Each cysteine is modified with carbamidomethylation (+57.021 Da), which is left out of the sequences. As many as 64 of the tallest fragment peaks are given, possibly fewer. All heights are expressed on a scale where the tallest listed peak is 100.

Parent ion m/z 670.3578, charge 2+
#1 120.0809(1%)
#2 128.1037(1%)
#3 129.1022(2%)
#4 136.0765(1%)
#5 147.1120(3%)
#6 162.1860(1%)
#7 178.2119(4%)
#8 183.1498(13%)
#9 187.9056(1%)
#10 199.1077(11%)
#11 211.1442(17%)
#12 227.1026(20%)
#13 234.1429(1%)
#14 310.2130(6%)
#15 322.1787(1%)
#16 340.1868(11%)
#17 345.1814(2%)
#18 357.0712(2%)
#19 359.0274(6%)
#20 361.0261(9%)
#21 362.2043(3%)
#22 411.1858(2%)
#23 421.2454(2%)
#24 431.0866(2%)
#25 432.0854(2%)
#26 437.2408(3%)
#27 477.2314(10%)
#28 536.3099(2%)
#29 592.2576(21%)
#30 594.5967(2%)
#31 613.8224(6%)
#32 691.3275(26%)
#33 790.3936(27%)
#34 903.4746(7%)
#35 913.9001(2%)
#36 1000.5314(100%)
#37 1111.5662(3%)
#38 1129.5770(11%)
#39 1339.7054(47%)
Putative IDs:
* IPEPIVVN(+0.98)DQSK (confidence 99%)
PTMs: deamidation on N8; Matched intensity: 91%; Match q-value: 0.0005; Species: Trichoplusia ni
Explained peaks:
#1 120.0809(1%) unknown
#2 128.1037(1%) unknown
#3 129.1022(2%) y1-H2O+
#4 136.0765(1%) unknown
#5 147.1120(3%) y1+
#6 162.1860(1%) unknown
#7 178.2119(4%) unknown
#8 183.1498(13%) a2+
#9 187.9056(1%) unknown
#10 199.1077(11%) int PE-CO
#11 211.1442(17%) b2+
#12 227.1026(20%) int PE
#13 234.1429(1%) y2+
#14 310.2130(6%) int PIV
#15 322.1787(1%) b3-H2O+
#16 340.1868(11%) b3+
#17 345.1814(2%) y3-NH3+
#18 357.0712(2%) unknown
#19 359.0274(6%) unknown
#20 361.0261(9%) unknown
#21 362.2043(3%) y3+
#22 411.1858(2%) unknown
#23 421.2454(2%) unknown
#24 431.0866(2%) unknown
#25 432.0854(2%) unknown
#26 437.2408(3%) b4+
#27 477.2314(10%) y4+
#28 536.3099(2%) int PEPIV
#29 592.2576(21%) y5+
#30 594.5967(2%) unknown
#31 613.8224(6%) y11++
#32 691.3275(26%) y6+
#33 790.3936(27%) y7+
#34 903.4746(7%) y8+
#35 913.9001(2%) unknown
#36 1000.5314(100%) y9+
#37 1111.5662(3%) y10-H2O+
#38 1129.5770(11%) y10+
#39 1339.7054(47%) prec+

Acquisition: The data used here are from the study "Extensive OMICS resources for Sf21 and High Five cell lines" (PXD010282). Species in the dataset: Spodoptera frugiperda and Trichoplusia ni. The sample: strain: High Five; material: cells; extract: tryptic peptides, high pH reversed-phase prefractionated; method: MaxQuant Andromeda peak list, HCD FTMS. Proteolytic enzyme: trypsin. Multiply charged fragments may be listed at their singly charged m/z, since the data were charge-deconvoluted.